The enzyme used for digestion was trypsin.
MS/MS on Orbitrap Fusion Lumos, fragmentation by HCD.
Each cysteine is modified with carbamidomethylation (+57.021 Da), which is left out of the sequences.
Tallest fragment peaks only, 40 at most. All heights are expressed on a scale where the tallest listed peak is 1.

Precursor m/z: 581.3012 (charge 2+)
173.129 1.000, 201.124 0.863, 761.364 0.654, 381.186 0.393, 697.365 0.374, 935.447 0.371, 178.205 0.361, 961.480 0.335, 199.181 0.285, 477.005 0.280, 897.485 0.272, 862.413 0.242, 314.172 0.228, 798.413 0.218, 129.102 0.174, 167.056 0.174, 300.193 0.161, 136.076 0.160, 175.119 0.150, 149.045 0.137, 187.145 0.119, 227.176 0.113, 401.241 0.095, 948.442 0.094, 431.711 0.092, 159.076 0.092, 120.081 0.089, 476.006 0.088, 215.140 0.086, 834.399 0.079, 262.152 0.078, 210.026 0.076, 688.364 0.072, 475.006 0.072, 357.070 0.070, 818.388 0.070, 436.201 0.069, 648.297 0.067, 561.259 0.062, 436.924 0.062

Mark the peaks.
173.129 -> a2+ | 175.119 -> y1+ | 201.124 -> b2+ | 300.193 -> b3+ | 381.186 -> y6++ | 401.241 -> b4+ | 431.711 -> y7++ | 436.201 -> y3+ | 697.365 -> y6-CH4SO+ | 761.364 -> y6+ | 798.413 -> y7-CH4SO+ | 862.413 -> y7+ | 897.485 -> y8-CH4SO+ | 961.480 -> y8+

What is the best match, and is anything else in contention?
TVVTPLDM[+15.9949]NR - 99%

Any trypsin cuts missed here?
No missed cleavages.

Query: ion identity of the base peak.
You are looking at a2+ at m/z 173.129, which corresponds to the first 2 residues (TV), charge 1+, minus CO.